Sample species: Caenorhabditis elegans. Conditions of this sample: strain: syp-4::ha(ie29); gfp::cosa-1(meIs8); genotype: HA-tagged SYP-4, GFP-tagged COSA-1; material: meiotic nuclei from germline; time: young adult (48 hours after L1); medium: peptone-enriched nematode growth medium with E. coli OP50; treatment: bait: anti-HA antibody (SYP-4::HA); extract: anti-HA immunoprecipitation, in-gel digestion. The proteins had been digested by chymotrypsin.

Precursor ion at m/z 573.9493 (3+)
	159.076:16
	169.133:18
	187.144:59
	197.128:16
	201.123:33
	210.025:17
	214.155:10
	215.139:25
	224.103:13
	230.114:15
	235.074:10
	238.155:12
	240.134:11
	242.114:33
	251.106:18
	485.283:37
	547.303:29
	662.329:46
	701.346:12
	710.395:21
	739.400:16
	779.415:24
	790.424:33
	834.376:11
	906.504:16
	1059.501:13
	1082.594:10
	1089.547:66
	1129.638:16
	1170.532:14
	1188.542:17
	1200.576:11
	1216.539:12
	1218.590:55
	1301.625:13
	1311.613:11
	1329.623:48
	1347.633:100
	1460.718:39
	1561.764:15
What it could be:
1. ASTIEEGNQKDRC[Carbamidomethyl]VL [very high, 99%]
Elemental formula: C69H118N22O27S
Calculated mass: 1718.8257 Da
Error: +0.2 ppm
Intensity explained: 55%
Cleavages seen: 8 of 14
Source protein: DUF19 domain-containing protein (CELE_T19B10.2, Q22562)
Observed mass: 1718.826 Da
Assigned peaks: 159.076 -> b2 | 187.144 -> int. TI-CO | 197.128 -> int. TI-H2O | 215.139 -> int. TI | 242.114 -> b3-H2O | 547.303 -> y4 | 662.329 -> y5 | 790.424 -> y6 | 1089.547 -> y9 | 1200.576 -> y10-H2O | 1218.590 -> y10 | 1347.633 -> y11 | 1460.718 -> y12 | 1561.764 -> y13